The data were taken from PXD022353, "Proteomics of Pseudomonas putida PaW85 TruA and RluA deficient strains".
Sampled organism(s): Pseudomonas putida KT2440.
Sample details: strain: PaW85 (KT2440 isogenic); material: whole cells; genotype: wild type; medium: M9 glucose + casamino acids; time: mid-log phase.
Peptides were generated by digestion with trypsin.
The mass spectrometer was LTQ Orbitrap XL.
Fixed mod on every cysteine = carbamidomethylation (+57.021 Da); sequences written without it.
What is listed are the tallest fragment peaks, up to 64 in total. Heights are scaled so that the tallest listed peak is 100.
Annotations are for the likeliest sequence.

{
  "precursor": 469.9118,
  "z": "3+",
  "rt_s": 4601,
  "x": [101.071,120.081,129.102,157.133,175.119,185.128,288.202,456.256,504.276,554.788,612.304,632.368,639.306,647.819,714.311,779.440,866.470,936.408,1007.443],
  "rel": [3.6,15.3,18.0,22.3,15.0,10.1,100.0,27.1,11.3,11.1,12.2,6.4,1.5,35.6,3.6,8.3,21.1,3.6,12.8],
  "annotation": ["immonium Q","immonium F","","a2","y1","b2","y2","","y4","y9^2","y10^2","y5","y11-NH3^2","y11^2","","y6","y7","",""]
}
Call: IADNQSFKTDLR (almost certain)
Modified residues: none
Formula: C60H98N18O21
Monoisotopic mass: 1406.7154 Da
Precursor mass error: -1.3 ppm
Share of listed intensity explained: 81%
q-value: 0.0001
Source protein: Outer-membrane porin E (oprE, Q88R99)